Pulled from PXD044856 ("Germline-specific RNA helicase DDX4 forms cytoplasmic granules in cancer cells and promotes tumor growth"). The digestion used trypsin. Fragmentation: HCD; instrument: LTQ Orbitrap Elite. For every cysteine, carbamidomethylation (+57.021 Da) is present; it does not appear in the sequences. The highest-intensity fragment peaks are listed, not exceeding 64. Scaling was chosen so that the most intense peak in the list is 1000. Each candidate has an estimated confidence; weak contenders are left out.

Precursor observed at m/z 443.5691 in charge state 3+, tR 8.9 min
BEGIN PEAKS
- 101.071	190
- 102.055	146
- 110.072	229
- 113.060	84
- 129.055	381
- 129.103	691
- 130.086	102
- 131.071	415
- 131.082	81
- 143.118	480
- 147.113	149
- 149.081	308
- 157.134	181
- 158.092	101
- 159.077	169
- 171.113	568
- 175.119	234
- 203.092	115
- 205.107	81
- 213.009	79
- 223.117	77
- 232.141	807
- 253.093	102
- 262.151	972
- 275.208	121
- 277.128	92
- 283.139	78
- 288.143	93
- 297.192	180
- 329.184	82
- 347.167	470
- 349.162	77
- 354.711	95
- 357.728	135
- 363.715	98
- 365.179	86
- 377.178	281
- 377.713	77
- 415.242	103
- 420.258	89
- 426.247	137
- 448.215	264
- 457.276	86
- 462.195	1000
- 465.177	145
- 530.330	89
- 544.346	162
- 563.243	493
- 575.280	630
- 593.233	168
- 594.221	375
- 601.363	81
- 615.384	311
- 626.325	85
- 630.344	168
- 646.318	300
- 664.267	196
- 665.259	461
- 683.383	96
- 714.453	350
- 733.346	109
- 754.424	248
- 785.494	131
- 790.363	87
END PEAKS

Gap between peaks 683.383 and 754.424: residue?
It works out to 71.041, which fits alanine (A) (residue mass 71.037).

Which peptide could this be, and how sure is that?
KKGPGAGSALDDGR
Confidence: confident
Competing matches: nothing close

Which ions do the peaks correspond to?
y_1	175.119
y_2	232.141
y_3	347.167
y_4	462.195
y_5	575.280
y_5^2	288.143
y_6	646.318
y_7	733.346
y_8	790.363
b_2^2	129.103
b_8	683.383
b_9	754.424
b_9^2	377.713
y_1-NH3	158.092
b_3-NH3	297.192
internal GPGA	283.139
internal GSAL	329.184